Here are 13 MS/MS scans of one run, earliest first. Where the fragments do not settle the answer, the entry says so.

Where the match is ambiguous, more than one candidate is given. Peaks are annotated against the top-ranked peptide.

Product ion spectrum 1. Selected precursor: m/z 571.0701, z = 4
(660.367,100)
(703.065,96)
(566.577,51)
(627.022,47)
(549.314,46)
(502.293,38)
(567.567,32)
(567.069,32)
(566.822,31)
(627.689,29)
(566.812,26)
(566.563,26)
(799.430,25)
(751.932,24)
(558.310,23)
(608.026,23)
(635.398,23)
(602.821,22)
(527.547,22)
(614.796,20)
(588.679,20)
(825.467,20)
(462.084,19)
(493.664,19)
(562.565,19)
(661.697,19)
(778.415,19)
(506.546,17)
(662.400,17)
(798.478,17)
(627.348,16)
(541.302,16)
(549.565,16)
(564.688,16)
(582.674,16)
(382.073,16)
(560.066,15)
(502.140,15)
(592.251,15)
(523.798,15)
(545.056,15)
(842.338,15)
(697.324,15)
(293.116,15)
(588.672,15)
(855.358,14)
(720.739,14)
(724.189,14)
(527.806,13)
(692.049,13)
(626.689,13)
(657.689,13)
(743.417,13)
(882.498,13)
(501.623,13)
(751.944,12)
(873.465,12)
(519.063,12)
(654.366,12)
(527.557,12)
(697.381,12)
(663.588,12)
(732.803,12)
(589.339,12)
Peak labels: {"y5": 635.40, "y11++": 751.93, "y11+++": 501.62, "y12++": 825.47, "y14+++": 626.69, "y15+++": 660.37, "y16+++": 703.07, "y16++++": 527.55, "y11-NH3++": 743.42, "prec-H2O++++": 566.56, "prec-NH3++++": 566.81}
Proposed sequence: SSKTDLFYERKKYGFKKR, 0.90
Residues the ladder does not order: D5-L6, Y8-Y13, G14-R18

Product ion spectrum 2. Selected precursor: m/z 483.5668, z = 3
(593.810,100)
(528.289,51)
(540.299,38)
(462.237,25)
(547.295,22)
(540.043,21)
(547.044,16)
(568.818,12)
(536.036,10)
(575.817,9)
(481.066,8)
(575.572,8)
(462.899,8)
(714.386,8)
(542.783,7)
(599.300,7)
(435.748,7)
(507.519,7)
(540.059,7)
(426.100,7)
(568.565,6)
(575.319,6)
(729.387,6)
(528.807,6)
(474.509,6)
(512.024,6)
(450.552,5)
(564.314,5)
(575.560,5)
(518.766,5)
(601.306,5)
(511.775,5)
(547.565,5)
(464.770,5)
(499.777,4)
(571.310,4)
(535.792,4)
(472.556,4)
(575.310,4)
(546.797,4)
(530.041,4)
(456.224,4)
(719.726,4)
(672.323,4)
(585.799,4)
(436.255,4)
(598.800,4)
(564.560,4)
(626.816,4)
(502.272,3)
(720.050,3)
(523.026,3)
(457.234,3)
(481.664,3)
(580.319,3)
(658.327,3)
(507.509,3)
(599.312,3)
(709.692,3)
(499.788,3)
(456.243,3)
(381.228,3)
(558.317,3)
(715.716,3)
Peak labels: {"y6": 601.31, "y8++": 435.75, "y9++": 499.78, "y10++": 528.29, "y11++": 593.81, "y12-H2O++": 658.33}
Proposed sequence: DM[+15.9949]MGQLRAPSNGR, 0.85
Residues the ladder does not order: D1-M2, L6-R7, A8-R13

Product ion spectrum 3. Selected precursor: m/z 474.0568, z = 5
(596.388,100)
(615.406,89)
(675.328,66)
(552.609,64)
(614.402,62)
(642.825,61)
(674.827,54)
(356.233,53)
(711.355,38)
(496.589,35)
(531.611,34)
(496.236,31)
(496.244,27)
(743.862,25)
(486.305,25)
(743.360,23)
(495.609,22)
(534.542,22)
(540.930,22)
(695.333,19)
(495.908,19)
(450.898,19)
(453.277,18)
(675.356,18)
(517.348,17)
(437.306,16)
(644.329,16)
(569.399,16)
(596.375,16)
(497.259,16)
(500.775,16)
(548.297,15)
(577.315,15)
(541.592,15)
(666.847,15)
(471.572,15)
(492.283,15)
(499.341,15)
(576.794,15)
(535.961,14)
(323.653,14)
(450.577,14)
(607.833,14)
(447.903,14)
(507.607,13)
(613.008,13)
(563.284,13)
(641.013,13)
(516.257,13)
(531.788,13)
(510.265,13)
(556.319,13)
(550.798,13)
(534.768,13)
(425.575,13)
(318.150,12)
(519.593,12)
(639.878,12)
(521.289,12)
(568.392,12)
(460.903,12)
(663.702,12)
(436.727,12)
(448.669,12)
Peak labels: {"y4": 486.31, "y5": 614.40, "y6++": 356.23, "b5": 521.29, "b9++": 497.26, "b11++": 644.33, "b14+++": 552.61, "y5-H2O": 596.39, "int. KRLT": 499.34, "int. FPRD": 516.26}
Proposed sequence: GLHNVRQTSM[+15.9949]FPRDPKRLTP, 0.90
Residues the ladder does not order: G1-V5, R6-S9, M10-F11, P12-D14, R17-P20

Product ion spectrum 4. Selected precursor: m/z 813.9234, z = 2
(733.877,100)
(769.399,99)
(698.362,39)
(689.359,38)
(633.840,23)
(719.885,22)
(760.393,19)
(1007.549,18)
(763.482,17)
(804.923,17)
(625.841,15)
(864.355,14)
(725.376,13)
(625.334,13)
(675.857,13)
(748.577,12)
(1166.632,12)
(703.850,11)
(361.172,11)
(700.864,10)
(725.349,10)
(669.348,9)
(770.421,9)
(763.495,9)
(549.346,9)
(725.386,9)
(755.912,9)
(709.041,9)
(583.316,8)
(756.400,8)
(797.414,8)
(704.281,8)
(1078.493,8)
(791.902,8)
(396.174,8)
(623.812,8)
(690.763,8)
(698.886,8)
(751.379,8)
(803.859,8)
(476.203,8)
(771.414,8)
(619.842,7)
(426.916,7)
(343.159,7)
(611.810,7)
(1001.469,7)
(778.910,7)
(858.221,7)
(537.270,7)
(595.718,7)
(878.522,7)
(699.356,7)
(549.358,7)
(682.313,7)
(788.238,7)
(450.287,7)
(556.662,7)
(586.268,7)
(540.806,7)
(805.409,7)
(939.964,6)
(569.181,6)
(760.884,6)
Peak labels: {"y4": 361.17, "y9": 864.36, "y11": 1078.49, "b5": 549.35, "b7": 763.48, "b8": 878.52, "b9": 1007.55, "b11++": 583.32, "b12++": 633.84, "b13++": 698.36, "b14++": 733.88, "b15++": 769.40, "y4-H2O": 343.16, "b12-NH3++": 625.33, "b13-H2O++": 689.36, "b14-NH3++": 725.38, "b15-H2O++": 760.39, "b15-NH3++": 760.88, "prec-H2O++": 804.92, "prec-NH3++": 805.41, "b12-NH3++ 13C": 625.84}
Proposed sequence: HKAVLTIDETGTEAAA, 0.99
Residues the ladder does not order: H1-L5, T6-I7, T10-G11

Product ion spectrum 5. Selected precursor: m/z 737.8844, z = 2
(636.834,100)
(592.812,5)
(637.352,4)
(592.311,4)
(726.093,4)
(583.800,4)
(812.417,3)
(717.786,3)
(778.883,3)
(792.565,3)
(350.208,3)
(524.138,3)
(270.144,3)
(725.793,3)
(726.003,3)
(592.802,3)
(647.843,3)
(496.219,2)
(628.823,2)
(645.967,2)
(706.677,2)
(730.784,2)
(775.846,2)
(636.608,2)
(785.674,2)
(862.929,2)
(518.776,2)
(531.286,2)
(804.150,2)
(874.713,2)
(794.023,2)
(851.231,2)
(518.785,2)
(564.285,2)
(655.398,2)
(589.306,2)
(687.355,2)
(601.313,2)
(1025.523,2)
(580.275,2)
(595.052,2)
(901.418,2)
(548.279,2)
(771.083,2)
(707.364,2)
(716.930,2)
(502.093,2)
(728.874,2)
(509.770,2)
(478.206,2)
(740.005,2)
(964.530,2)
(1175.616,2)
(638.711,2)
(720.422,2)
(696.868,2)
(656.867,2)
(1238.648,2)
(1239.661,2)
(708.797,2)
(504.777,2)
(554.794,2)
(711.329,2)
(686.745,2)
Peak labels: {"y3": 350.21, "y11": 1175.62, "y12++": 636.83, "y13++": 687.36, "b7": 711.33, "b12": 1238.65, "y5-NH3": 548.28, "prec-H2O++": 728.87, "int. PPQADA": 580.28, "b12 13C": 1239.66}
Proposed sequence: TTPPQADAKSQLFA, 0.90
Residues the ladder does not order: P4-D7, A8-Q11, F13-A14

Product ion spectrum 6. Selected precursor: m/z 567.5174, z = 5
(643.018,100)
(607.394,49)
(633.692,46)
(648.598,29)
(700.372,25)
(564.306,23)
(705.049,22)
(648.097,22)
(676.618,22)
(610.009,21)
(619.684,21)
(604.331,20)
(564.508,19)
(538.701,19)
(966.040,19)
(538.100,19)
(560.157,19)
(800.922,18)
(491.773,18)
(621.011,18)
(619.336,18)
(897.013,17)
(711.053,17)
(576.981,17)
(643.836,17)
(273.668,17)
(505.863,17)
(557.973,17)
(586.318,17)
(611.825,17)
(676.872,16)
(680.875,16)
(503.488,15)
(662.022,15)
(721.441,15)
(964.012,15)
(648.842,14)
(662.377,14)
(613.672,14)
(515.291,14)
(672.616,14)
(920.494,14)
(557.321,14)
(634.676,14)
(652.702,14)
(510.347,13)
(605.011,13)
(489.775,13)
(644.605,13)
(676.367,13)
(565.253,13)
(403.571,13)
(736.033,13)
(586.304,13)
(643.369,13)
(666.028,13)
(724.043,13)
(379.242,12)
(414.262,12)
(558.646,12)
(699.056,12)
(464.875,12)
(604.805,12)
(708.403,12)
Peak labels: {"y4": 510.35, "y5": 607.39, "y6": 721.44, "y8++": 489.78, "b8++": 515.29, "b15+++": 586.32, "b16+++": 619.34, "b17++": 964.01, "b17+++": 643.02, "b18+++": 705.05}
Proposed sequence: RTHRHLLDGIQRADSVAWNPHKLL, 0.90
Residues the ladder does not order: R1-D8, G9-S15, H21-L24

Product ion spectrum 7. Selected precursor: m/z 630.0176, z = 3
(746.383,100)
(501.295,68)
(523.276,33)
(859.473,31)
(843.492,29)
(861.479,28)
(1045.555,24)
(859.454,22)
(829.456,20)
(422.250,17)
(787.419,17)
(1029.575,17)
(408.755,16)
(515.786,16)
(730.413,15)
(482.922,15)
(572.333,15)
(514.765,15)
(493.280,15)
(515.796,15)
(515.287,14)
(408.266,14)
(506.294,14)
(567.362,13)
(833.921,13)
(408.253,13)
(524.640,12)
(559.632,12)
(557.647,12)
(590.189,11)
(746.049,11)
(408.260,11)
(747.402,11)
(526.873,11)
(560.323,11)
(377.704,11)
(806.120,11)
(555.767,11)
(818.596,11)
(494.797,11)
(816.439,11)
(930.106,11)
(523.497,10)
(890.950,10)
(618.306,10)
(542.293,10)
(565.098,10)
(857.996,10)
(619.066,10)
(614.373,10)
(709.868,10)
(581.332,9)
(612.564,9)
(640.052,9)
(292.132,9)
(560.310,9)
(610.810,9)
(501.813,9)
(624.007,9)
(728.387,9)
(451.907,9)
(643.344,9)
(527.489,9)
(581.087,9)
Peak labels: {"y4": 560.32, "y6": 746.38, "y7": 859.47, "y8": 1045.56, "y8++": 523.28, "b7": 730.41, "b8": 843.49, "b8++": 422.25, "b9": 1029.58, "b9++": 515.29, "y6-H2O": 728.39, "y8-NH3++": 514.77, "b9-H2O++": 506.29, "prec-H2O+++": 624.01, "b9++ 13C": 515.79}
Proposed sequence: SLKKSGELWLDAYLHK, 0.90
Residues the ladder does not order: S1-E7, D11-A12, Y13-K16

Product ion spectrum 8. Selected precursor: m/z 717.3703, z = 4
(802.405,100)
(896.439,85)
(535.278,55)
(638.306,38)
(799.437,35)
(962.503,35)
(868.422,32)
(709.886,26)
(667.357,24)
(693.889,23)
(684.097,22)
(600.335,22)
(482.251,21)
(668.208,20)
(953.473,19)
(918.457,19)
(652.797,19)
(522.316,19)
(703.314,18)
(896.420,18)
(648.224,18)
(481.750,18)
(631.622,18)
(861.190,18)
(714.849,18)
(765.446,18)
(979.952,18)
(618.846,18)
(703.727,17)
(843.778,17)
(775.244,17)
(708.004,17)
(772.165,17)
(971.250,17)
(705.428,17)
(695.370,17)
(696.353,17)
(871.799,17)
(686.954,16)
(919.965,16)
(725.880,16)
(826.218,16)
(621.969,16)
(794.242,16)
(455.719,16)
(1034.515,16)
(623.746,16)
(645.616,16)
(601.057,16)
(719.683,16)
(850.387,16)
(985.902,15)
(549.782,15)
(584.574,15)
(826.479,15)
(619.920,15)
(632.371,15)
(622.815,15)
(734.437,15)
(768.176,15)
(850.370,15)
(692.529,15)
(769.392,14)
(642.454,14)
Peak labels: {"y4": 638.31, "y6": 850.39, "y13++": 802.41, "y13+++": 535.28, "y15++": 896.44, "y17++": 1034.52, "y23+++": 918.46, "b5": 600.34, "b7": 799.44, "b8": 962.50, "b8++": 481.75, "b8++ 13C": 482.25}
Proposed sequence: LTEKQAQYLGMPINGPFKPDHYRY, 0.90
Residues the ladder does not order: T2-Q5, A6-Q7, G10-M11, P12-K18, P19-D20, H21-Y24

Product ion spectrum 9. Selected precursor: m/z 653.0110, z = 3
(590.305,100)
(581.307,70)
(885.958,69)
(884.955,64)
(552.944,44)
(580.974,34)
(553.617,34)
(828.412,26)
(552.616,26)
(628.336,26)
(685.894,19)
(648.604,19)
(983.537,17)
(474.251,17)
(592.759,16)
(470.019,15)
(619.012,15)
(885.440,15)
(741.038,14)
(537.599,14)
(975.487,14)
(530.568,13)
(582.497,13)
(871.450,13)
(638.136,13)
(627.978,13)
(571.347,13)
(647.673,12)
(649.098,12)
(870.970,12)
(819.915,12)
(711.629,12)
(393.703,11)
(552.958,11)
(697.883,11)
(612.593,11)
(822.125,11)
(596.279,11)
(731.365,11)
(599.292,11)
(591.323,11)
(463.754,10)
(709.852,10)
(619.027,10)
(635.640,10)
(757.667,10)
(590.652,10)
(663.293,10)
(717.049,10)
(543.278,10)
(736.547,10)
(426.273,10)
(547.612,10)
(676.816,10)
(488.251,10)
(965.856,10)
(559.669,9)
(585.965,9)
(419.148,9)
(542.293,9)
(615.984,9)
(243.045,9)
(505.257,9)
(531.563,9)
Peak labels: {"b6": 731.37, "b8": 975.49, "b8++": 488.25, "b14++": 828.41, "b15++": 884.96}
Proposed sequence: RTKTEDMISQLHTNLLG, 0.90
Residues the ladder does not order: R1-D6, M7-I8, S9-N14, L16-G17

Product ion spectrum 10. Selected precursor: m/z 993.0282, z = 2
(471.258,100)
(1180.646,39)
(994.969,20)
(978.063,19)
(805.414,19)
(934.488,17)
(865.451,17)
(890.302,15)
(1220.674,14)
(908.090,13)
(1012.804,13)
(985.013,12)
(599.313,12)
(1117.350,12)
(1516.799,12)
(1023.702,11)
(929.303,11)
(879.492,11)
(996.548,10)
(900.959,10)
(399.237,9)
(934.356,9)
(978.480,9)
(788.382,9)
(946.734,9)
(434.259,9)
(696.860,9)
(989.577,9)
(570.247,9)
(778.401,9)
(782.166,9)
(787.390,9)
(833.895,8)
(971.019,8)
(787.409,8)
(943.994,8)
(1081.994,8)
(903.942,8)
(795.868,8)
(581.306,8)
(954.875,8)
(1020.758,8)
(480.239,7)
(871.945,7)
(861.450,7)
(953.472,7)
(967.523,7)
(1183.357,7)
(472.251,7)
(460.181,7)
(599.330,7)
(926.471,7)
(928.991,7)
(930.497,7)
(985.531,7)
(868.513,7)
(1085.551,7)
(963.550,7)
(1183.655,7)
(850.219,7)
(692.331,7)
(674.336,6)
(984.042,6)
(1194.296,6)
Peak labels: {"y4": 471.26, "y5": 599.31, "y7": 868.51, "y8": 996.55, "y10": 1180.65, "b6": 692.33, "b7": 805.41, "b16++": 934.49, "b7-H2O": 787.39, "b7-NH3": 788.38, "b15-H2O++": 861.45}
Proposed sequence: VSYLNDLPSQRIQPQQV, 0.90
Residues the ladder does not order: V1-D6, P8-S9, R11-I12, P14-Q16

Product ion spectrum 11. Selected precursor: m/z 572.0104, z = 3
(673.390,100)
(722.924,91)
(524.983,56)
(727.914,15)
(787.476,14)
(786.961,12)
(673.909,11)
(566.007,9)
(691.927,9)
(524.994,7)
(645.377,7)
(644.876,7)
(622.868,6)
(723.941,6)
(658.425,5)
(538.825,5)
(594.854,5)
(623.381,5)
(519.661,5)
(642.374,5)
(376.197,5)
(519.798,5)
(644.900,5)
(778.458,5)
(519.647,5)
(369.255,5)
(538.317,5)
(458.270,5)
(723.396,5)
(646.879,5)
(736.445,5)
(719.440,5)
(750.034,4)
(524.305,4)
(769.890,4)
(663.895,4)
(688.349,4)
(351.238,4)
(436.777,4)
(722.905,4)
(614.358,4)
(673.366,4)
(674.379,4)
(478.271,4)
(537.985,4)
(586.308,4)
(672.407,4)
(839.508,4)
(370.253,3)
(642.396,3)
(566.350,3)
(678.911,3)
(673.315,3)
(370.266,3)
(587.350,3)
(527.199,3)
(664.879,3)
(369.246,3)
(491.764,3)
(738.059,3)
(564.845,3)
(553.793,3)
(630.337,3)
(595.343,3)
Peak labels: {"y6": 658.43, "y10++": 538.32, "y11++": 595.34, "y12++": 644.88, "y13++": 673.39, "y14++": 722.92, "y15++": 786.96, "y15+++": 524.98, "b3": 369.25, "y13-NH3++": 664.88, "y15-NH3++": 778.46, "b3-H2O": 351.24, "b10-H2O++": 519.80, "prec-H2O+++": 566.01, "y12++ 13C": 645.38}
Proposed sequence: [+42.0106]-VKVGVNGFGRIGRLVT, 0.90
Residues the ladder does not order: G7-R10, I11-T16

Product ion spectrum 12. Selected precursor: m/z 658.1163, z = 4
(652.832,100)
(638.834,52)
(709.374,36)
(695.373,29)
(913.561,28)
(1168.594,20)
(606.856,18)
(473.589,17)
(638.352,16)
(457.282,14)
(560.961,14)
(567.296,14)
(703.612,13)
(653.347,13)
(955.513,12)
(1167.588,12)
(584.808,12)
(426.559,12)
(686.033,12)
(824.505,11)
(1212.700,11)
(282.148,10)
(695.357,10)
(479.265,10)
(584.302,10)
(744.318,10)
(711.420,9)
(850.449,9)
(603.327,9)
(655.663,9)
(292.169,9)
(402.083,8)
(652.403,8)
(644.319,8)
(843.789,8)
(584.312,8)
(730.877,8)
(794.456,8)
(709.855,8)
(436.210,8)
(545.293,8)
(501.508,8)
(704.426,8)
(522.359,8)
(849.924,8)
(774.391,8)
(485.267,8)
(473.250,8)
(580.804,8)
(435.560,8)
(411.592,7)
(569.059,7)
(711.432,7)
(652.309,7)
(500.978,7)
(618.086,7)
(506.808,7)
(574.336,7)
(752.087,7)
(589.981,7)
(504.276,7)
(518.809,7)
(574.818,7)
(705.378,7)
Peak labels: {"y8": 913.56, "y8++": 457.28, "y11": 1212.70, "y11++": 606.86, "b9": 955.51, "b11": 1167.59, "b11++": 584.30, "b12++": 652.83, "b12+++": 435.56, "b13++": 709.37, "b13+++": 473.25, "b12-NH3++": 644.32, "int. PTTPLQ": 638.35, "int. PLQKML": 711.42, "b11++ 13C": 584.81}
Proposed sequence: GSHGARLLYPDHIPTTPLQKMLLA, 0.60

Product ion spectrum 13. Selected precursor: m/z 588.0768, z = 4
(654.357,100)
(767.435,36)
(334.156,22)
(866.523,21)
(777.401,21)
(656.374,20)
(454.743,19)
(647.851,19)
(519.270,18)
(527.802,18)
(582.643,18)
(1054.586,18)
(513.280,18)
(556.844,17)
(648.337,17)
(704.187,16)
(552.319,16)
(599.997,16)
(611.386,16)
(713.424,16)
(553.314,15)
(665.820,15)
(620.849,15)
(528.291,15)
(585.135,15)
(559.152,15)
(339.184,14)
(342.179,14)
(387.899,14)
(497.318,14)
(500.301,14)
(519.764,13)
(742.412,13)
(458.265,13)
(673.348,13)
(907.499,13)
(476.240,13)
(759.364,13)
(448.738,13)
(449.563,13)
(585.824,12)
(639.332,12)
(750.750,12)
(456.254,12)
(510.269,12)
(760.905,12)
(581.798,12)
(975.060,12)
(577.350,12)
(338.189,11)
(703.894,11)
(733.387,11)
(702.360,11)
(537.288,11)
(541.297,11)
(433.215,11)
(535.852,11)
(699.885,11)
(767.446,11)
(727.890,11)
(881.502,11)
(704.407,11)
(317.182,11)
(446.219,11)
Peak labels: {"y2": 338.19, "y4": 553.31, "y5": 654.36, "y6": 767.45, "y7": 866.52, "y9": 1054.59, "y9++": 527.80, "y20+++": 750.75, "b14++": 742.41, "b15+++": 528.29, "b7-H2O": 733.39, "int. TSK": 317.18}
Proposed sequence: VHASLDKFLANVSTVLTSKYR, 0.90
Residues the ladder does not order: H2-V12, S13-T14, S18-K19, Y20-R21

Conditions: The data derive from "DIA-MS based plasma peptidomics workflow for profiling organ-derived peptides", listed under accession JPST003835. The analysed material came from Mus musculus. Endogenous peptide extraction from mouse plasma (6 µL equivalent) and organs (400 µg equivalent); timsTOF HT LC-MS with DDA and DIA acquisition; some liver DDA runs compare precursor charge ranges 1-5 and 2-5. Sample conditions: material: liver; extract: endogenous peptide extract. These are peptides measured without any protease digest. The instrument used was timsTOF HT.